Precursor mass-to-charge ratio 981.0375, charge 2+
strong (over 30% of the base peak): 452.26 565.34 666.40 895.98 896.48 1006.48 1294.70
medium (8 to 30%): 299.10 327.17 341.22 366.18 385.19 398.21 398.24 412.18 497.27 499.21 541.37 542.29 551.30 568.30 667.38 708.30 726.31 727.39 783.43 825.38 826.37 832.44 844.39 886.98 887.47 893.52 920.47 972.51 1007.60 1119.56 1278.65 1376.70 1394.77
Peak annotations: {"452.26": "y4", "565.34": "y5 +L", "666.40": "y6 +T", "893.52": "y8 +NI", "1294.70": "y11 +C[Propionamide]NL", "783.43": "y14^2 +TAV", "895.98": "y16^2 +PQ", "497.27": "b5", "568.30": "b6 +A", "667.38": "b7 +V", "886.98": "y16-H2O^2", "887.47": "y16-NH3^2", "1278.65": "b12-NH3", "972.51": "precursor-NH3^2", "327.17": "int(PQT)", "341.22": "int(LNI)", "398.21": "int(PQTA)", "896.48": "y16^2+i"}
Rank 1: GLPQTAVC[Propionamide]NLNITLPAHK
Estimated confidence: 99%
Calculated monoisotopic mass: 1960.0564 Da
Cleavages seen: 9 of 17
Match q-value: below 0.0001
Observed mass: 1960.060 Da

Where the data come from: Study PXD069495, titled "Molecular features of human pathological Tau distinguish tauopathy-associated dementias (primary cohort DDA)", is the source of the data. Sample from Homo sapiens. Sample details: material: cerebral cortex; clinical group: Alzheimer disease; extract: sarkosyl-insoluble fraction. Peptides were produced with trypsin as the protease. Which instrument? timsTOF Pro.